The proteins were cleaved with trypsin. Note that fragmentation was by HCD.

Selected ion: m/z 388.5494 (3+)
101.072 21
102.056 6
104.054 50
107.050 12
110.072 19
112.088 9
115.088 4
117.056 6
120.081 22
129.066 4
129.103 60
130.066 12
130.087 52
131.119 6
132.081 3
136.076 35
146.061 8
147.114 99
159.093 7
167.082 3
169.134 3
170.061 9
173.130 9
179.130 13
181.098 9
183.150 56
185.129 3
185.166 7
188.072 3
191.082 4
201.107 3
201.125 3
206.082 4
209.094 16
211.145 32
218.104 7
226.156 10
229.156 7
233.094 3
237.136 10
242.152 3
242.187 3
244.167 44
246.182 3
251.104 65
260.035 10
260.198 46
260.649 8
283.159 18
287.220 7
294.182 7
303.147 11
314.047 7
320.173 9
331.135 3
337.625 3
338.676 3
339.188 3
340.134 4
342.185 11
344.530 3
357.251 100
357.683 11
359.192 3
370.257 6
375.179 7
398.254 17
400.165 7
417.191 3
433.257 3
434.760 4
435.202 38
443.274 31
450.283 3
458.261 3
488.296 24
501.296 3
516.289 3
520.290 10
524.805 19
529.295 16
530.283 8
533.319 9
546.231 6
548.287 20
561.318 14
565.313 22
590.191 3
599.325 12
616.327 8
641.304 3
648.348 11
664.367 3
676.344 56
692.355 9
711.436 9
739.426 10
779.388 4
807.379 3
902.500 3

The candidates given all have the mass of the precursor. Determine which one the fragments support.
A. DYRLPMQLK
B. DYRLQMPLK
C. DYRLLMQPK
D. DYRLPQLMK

B; DYRLQMPLK. Matched b and y ions per candidate: 7 for A, 13 for B, 7 for C and 6 for D.

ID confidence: very strong
Assigned peaks:
357.251,y3
147.114,y1
251.104,a2
129.103,y1-H2O
183.150,PL-CO internal
676.344,b5
130.087,y1-NH3
104.054,imm M
260.198,y2
435.202,b3
136.076,imm Y
211.145,PL internal
443.274,y7^2
488.296,y4
101.072,imm Q
548.287,b4
524.805,y8^2
398.254,RLQ internal
529.295,RLQM internal
561.318,YRLQ internal
179.130,y3^2
599.325,y5-NH3
648.348,a5
342.185,MPL internal
520.290,a4
112.088,imm R-NH3
320.173,YR internal
218.104,b3^2
434.760,y7-NH3^2
779.388,a6
242.152,LQ internal
807.379,b6
433.257,YRL internal
516.289,y8-NH3^2
417.191,b3-H2O
338.676,b5^2
242.187,y2-H2O